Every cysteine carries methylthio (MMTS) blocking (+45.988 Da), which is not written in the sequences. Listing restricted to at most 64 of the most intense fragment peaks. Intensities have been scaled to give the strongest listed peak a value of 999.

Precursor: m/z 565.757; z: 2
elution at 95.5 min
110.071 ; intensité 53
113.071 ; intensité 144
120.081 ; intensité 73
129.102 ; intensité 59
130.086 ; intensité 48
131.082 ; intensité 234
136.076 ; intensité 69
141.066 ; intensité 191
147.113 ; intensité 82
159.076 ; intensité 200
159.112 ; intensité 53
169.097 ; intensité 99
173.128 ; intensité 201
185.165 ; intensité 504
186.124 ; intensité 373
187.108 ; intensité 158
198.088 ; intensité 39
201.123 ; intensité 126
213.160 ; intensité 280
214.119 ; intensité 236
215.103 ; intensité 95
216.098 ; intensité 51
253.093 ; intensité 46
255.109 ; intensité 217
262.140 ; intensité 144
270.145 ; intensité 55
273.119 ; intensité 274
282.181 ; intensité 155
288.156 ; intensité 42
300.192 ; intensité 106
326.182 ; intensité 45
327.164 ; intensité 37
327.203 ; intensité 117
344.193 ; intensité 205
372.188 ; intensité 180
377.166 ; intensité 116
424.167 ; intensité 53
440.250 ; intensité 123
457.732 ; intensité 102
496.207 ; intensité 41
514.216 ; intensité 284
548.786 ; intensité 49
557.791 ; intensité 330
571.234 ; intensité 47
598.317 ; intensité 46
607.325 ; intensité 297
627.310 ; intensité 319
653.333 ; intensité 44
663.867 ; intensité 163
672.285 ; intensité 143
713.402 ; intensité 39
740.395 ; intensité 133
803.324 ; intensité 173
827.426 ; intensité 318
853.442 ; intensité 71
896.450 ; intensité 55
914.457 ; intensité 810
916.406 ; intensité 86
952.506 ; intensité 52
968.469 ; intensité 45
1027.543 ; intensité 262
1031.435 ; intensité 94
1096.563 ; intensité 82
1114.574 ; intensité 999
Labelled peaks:
120.081,imm. F
129.102,y1-H2O
130.086,y1-NH3
147.113,y1
187.108,a2
215.103,b2
300.192,a3
424.167,y3
571.234,y4
672.285,y5
803.324,y6
916.406,y7
1031.435,y8
Proposed peptide: VDIMTFCQK (highly likely)
Modified residues: only the fixed ones; Formula: C48H79N11O14S3; Share of listed intensity explained: 12%; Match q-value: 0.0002; Residues the ladder does not order: C7-Q8

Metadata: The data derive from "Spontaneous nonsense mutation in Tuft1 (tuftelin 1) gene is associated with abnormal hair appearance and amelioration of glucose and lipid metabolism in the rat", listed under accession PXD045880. This sample is of Rattus norvegicus origin. Conditions of this sample: strain: BXH6 recombinant inbred; material: liver; genotype: wild type. The enzyme used for digestion was trypsin. Fragmentation was carried out by HCD, with Orbitrap Exploris 480 as the instrument.